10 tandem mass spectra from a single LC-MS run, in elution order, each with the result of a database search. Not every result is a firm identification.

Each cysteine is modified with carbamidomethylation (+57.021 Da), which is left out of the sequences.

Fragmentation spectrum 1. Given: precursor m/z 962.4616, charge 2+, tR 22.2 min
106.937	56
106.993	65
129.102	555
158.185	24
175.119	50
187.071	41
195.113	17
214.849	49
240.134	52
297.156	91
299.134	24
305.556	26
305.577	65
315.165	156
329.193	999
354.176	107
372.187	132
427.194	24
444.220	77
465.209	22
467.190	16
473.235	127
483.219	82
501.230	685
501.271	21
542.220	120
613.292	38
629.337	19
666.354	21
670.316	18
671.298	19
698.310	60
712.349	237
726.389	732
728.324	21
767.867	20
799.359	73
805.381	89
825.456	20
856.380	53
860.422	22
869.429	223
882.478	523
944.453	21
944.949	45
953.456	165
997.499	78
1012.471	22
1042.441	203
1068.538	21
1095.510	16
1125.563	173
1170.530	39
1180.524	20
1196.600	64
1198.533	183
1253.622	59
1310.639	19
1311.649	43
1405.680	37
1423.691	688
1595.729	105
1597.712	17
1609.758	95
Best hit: GEKGEP(+15.99)GGAGADGVPGKDGPR, high
Elemental formula: C78H126N26O31
Intensity explained: 83%
Bonds covered: 17 of 20
Peak assignments: 175.119 -> y1; 187.071 -> b2; 297.156 -> b3-H2O; 299.134 -> int. P(+15.99)GGA; 315.165 -> b3; 329.193 -> y3; 354.176 -> b4-H2O; 372.187 -> b4; 427.194 -> y4-NH3; 444.220 -> y4; 473.235 -> a5; 483.219 -> b5-H2O; 501.230 -> b5; 629.337 -> y6; 671.298 -> b7; 712.349 -> y16++; 726.389 -> y7; 728.324 -> b8; 767.867 -> y17-H2O++; 799.359 -> b9; 805.381 -> y18++; 825.456 -> y8; 856.380 -> b10; 860.422 -> y19-H2O++; 869.429 -> y19++; 882.478 -> y9; 953.456 -> p-H2O++; 997.499 -> y10; 1042.441 -> b12; 1068.538 -> y11; 1125.563 -> y12; 1170.530 -> a14; 1180.524 -> b14-H2O; 1196.600 -> y13; 1198.533 -> b14; 1253.622 -> y14; 1310.639 -> y15; 1405.680 -> y16-H2O; 1423.691 -> y16; 1595.729 -> b18; 1609.758 -> y18

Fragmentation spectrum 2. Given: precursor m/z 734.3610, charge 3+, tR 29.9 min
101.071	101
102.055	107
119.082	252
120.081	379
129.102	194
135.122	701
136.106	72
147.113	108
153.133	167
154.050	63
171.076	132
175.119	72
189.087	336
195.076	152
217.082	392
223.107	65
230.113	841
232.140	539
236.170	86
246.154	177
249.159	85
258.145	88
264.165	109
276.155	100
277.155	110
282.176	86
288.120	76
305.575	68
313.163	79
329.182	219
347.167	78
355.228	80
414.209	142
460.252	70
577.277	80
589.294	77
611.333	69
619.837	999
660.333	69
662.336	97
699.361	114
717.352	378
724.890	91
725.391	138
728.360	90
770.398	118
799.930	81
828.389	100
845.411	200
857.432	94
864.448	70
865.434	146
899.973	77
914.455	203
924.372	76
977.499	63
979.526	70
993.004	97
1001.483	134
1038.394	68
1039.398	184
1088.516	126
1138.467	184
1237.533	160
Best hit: TK(+6.02)SENGLEFTSSGSANTETTK(+6.02), very high
Elemental formula: C77[13C]12H145N25O39
Intensity explained: 27%
Bonds covered: 10 of 20
Peak assignments: 102.055 -> Imm-E; 119.082 -> y2-NH3++; 120.081 -> Imm-F; 135.122 -> y1-H2O; 136.106 -> y1-NH3; 153.133 -> y1; 236.170 -> b2; 355.228 -> y3; 699.361 -> y6; 728.360 -> p-H2O+++; 770.398 -> y7; 857.432 -> y8; 865.434 -> b8; 914.455 -> y9; 1001.483 -> y10; 1088.516 -> y11

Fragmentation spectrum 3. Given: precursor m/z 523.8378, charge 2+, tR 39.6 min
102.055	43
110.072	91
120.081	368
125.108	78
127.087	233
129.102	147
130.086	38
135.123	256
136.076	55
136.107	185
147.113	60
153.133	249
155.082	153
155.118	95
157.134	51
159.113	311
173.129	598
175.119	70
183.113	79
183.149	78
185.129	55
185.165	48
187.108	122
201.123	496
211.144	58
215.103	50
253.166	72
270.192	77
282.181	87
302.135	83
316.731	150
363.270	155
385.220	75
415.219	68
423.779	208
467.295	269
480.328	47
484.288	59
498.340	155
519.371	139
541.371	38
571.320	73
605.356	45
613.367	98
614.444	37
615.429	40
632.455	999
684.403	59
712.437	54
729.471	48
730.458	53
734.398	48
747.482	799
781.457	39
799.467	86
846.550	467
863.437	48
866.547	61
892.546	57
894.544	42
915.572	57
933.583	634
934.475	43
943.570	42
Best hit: K(+6.02)LSEFAVLK(+6.02), very low; alternatively LK(+6.02)SEFAVLK(+6.02), very low
The order of two neighbouring residues is in doubt.
Peak assignments (top candidate): 102.055 -> Imm-E; 120.081 -> Imm-F; 135.123 -> y1-H2O; 136.107 -> y1-NH3; 153.133 -> y1; 712.437 -> y6; 781.457 -> b7; 799.467 -> y7; 866.547 -> a8; 894.544 -> b8

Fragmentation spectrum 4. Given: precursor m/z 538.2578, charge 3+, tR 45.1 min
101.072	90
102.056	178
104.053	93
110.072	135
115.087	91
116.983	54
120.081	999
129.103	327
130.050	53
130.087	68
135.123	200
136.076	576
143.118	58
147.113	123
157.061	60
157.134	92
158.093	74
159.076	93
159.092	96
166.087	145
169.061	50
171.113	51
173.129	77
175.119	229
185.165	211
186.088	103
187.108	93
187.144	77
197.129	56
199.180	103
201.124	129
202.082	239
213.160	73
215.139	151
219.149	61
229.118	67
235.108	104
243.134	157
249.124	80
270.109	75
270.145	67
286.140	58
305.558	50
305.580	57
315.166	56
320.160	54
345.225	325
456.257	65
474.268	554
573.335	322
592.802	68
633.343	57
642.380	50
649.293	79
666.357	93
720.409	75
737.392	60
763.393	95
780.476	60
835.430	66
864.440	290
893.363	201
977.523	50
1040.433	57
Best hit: KDQGGYEDFVEGLR, very high
Elemental formula: C70H105N19O25
Intensity explained: 51%
Bonds covered: 7 of 13
Peak assignments: 101.072 -> Imm-Q; 102.056 -> Imm-E; 120.081 -> Imm-F; 136.076 -> Imm-Y; 143.118 -> int. GL-CO; 158.093 -> y1-NH3; 171.113 -> int. GL; 175.119 -> y1; 186.088 -> int. QG; 201.124 -> int. VE-CO; 229.118 -> int. VE; 235.108 -> b5-NH3++; 286.140 -> int. VEG; 345.225 -> y3; 456.257 -> y4-H2O; 474.268 -> y4; 573.335 -> y5; 649.293 -> b6; 720.409 -> y6; 835.430 -> y7; 893.363 -> b8; 1040.433 -> b9

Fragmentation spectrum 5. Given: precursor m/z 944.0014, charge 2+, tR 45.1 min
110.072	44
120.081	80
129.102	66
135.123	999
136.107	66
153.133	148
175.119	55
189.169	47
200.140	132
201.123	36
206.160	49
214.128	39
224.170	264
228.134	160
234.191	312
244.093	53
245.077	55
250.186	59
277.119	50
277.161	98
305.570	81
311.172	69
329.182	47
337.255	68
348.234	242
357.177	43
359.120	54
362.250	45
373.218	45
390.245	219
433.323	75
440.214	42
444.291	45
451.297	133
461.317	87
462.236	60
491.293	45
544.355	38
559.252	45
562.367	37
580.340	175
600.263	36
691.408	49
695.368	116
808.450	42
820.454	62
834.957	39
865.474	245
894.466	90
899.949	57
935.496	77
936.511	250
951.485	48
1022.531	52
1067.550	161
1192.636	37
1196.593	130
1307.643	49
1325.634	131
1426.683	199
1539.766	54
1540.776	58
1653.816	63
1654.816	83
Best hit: VK(+6.02)NLTEEMAGLDENIAK(+6.02), very high
Elemental formula: C67[13C]12H135N21O29S
Intensity explained: 81%
Bonds covered: 16 of 16
Peak assignments: 135.123 -> y1-H2O; 136.107 -> y1-NH3; 153.133 -> y1; 200.140 -> int. NL-CO; 206.160 -> y2-H2O; 224.170 -> y2; 228.134 -> int. NL; 234.191 -> b2; 244.093 -> int. EN; 245.077 -> int. DE; 311.172 -> int. NLT-H2O; 329.182 -> int. NLT; 337.255 -> y3; 348.234 -> b3; 357.177 -> int. ENI; 359.120 -> int. DEN; 362.250 -> int. K(+6.02)NL; 433.323 -> a4; 444.291 -> b4-NH3; 451.297 -> y4; 461.317 -> b4; 544.355 -> b5-H2O; 562.367 -> b5; 580.340 -> y5; 691.408 -> b6; 695.368 -> y6; 808.450 -> y7; 820.454 -> b7; 865.474 -> y8; 894.466 -> y16++; 935.496 -> p-NH3++; 936.511 -> y9; 951.485 -> b8; 1022.531 -> b9; 1067.550 -> y10; 1192.636 -> b11; 1196.593 -> y11; 1325.634 -> y12; 1426.683 -> y13; 1539.766 -> y14; 1540.776 -> y14 M+1; 1653.816 -> y15; 1654.816 -> y15 M+1

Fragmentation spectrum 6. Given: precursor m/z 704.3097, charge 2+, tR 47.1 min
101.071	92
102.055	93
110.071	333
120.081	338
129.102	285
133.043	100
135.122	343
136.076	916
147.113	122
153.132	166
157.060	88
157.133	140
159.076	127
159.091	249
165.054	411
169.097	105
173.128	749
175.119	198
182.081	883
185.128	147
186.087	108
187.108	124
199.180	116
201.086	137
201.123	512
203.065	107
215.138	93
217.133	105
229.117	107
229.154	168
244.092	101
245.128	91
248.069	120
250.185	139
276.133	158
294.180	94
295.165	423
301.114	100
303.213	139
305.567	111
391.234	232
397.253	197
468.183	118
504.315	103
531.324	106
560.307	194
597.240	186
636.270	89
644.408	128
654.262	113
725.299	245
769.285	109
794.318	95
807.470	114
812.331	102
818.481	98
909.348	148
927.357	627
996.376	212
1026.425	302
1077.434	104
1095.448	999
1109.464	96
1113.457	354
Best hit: GTWDHGASDVSLY, very high
Elemental formula: C62H86N16O22
Intensity explained: 55%
Bonds covered: 9 of 12
Peak assignments: 110.071 -> Imm-H; 136.076 -> Imm-Y; 159.076 -> b2; 159.091 -> Imm-W; 169.097 -> int. VS-H2O; 173.128 -> int. SL-CO; 182.081 -> y1; 187.108 -> int. VS; 201.123 -> int. SL; 203.065 -> int. SD; 295.165 -> y2; 597.240 -> b5; 654.262 -> b6; 725.299 -> b7; 794.318 -> b8-H2O; 812.331 -> b8; 909.348 -> b9-H2O; 927.357 -> b9; 1026.425 -> b10; 1095.448 -> b11-H2O; 1113.457 -> b11

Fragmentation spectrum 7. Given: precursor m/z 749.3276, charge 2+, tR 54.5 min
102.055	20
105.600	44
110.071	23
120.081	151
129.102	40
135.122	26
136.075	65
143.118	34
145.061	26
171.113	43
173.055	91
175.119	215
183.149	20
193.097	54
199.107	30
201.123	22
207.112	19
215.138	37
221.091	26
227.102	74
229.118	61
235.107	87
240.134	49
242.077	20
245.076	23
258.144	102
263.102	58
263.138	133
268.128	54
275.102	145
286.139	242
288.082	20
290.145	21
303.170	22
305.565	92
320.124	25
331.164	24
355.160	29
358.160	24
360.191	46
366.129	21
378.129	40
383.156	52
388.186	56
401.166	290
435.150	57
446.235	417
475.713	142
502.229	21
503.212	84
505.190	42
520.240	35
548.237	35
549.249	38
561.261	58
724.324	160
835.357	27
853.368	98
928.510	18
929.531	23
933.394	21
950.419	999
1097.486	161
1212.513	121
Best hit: DGLDFPEYDGVDR, very high
Elemental formula: C65H92N16O25
Intensity explained: 76%
Bonds covered: 10 of 12
Peak assignments: 102.055 -> Imm-E; 120.081 -> Imm-F; 136.075 -> Imm-Y; 143.118 -> int. GL-CO; 145.061 -> a2; 171.113 -> int. GL; 173.055 -> b2; 175.119 -> y1; 199.107 -> int. PE-CO; 201.123 -> int. LD-CO; 227.102 -> int. PE; 229.118 -> int. LD; 235.107 -> int. DF-CO; 258.144 -> a3; 263.102 -> int. DF; 268.128 -> b3-H2O; 286.139 -> b3; 290.145 -> y2; 383.156 -> b4-H2O; 401.166 -> b4; 446.235 -> y4; 475.713 -> y8++; 505.190 -> int. PEYD; 520.240 -> a5; 548.237 -> b5; 549.249 -> y9++; 561.261 -> y5; 724.324 -> y6; 835.357 -> y7-H2O; 853.368 -> y7; 933.394 -> y8-NH3; 950.419 -> y8; 1097.486 -> y9; 1212.513 -> y10

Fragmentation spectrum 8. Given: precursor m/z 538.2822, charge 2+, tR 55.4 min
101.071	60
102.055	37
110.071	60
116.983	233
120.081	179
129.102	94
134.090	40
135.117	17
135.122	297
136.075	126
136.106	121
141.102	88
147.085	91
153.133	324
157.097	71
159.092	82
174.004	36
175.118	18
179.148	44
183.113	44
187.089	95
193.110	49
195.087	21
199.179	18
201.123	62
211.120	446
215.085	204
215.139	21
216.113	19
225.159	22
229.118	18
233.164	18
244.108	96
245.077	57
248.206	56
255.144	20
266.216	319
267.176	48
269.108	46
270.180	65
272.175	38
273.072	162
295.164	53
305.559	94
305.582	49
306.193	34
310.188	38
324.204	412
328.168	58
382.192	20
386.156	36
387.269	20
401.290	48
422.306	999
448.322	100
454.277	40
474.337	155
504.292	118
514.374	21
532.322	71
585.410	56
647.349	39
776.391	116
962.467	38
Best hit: IWEDIFPR, high
Elemental formula: C52H74N12O13
Intensity explained: 9%
Bonds covered: 5 of 7
Peak assignments: 102.055 -> Imm-E; 120.081 -> Imm-F; 159.092 -> Imm-W; 175.118 -> y1; 255.144 -> y2-NH3; 532.322 -> y4; 647.349 -> y5; 776.391 -> y6; 962.467 -> y7

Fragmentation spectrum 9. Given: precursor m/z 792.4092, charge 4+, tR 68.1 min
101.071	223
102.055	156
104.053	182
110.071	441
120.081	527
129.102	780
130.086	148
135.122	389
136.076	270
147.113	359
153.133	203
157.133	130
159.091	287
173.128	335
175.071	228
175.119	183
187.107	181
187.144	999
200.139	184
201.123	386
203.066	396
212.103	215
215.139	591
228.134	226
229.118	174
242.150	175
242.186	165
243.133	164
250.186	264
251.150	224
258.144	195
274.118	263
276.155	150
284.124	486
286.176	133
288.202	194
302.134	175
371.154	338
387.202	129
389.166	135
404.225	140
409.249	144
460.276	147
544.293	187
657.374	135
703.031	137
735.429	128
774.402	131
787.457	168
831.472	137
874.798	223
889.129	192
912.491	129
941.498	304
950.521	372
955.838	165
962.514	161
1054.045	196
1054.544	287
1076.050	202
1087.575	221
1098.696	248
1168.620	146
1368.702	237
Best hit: DSVSLSWLKPEHDGGSRIIHYVVEALEK as its M+2 isotope, high
Elemental formula: C142H222N38O44
Intensity explained: 38%
Bonds covered: 11 of 27
Peak assignments: 102.055 -> Imm-E; 110.071 -> Imm-H; 129.102 -> y1-H2O; 130.086 -> y1-NH3; 136.076 -> Imm-Y; 147.113 -> y1; 159.091 -> Imm-W; 175.071 -> a2; 203.066 -> b2; 258.144 -> y2-H2O; 276.155 -> y2; 284.124 -> b3-H2O; 302.134 -> b3; 371.154 -> b4-H2O; 387.202 -> int. LSW; 389.166 -> b4; 460.276 -> y4; 544.293 -> y9++; 657.374 -> y11++; 735.429 -> y12++; 787.457 -> y7; 950.521 -> y8; 1087.575 -> y9

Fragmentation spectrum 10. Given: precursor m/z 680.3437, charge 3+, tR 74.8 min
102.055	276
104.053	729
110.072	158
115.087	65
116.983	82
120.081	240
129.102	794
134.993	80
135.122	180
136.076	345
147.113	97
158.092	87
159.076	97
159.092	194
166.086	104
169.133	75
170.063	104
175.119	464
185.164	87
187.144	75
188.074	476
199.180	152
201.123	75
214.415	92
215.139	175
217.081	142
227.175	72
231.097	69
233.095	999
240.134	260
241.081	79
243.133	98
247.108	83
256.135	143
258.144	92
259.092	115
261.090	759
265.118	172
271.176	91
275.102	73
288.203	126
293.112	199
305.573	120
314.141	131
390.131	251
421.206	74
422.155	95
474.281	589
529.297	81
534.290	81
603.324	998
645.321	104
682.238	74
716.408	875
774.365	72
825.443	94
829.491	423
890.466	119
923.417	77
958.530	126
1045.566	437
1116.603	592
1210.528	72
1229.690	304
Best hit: MEEYEKLASELLEWIR, very high
Elemental formula: C92H143N21O29S
Intensity explained: 76%
Bonds covered: 13 of 15
Peak assignments: 102.055 -> Imm-E; 104.053 -> Imm-M; 136.076 -> Imm-Y; 158.092 -> y1-NH3; 159.076 -> int. AS; 159.092 -> Imm-W; 175.119 -> y1; 199.180 -> int. LL-CO; 215.139 -> int. EL-CO; 217.081 -> int. SE; 227.175 -> int. LL; 231.097 -> int. EE-CO; 233.095 -> a2; 240.134 -> int. EK-H2O; 241.081 -> int. EE-H2O; 243.133 -> int. EL; 258.144 -> int. EK; 259.092 -> int. EE; 261.090 -> b2; 265.118 -> int. EY-CO; 271.176 -> y2-NH3; 275.102 -> int. EY-H2O; 288.203 -> y2; 293.112 -> int. EY; 390.131 -> b3; 421.206 -> int. YEK; 422.155 -> int. EEY; 474.281 -> y3; 534.290 -> int. YEKL; 603.324 -> y4; 682.238 -> b5; 716.408 -> y5; 774.365 -> b13-H2O++; 825.443 -> y13++; 829.491 -> y6; 923.417 -> b7; 958.530 -> y7; 1045.566 -> y8; 1116.603 -> y9; 1210.528 -> b10; 1229.690 -> y10

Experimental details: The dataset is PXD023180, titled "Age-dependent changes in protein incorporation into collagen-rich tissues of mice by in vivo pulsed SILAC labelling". Material from Mus musculus was analysed. Sample conditions: treatment: pulsed SILAC heavy lysine diet. Enzymatic digestion was performed using trypsin. The spectra were recorded with HCD fragmentation.